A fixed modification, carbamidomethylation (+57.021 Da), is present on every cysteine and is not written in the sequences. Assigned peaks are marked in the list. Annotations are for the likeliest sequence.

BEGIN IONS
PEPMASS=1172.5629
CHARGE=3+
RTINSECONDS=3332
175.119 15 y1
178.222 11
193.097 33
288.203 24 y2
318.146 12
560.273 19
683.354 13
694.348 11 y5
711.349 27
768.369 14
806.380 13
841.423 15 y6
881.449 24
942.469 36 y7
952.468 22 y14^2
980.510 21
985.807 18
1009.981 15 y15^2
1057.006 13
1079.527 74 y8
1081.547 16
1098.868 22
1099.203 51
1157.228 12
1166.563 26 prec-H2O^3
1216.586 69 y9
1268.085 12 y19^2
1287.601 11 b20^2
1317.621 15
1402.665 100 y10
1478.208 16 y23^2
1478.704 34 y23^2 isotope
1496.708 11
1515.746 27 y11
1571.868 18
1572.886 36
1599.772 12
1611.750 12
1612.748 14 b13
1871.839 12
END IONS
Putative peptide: [Acetyl]-YP[Oxidation]IEHGIITNWDDMEKIWHHTFYNELR (very low, 30%) / [Acetyl]-YPIEH[Oxidation]GIITNWDDMEKIWHHTFYNELR (very low, 5%) / something else (medium, 65%)

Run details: This one is from Homo sapiens. Sample details: strain: HEK-293T; material: cells; genotype: Flag-CDK4 overexpression; treatment: anti-Flag immunoprecipitation; time: 48 h after transfection; extract: Flag M2-agarose pull-down, SDS-PAGE. The digestion used trypsin. Peptides were fragmented with HCD and the spectra were recorded on Orbitrap Fusion Lumos.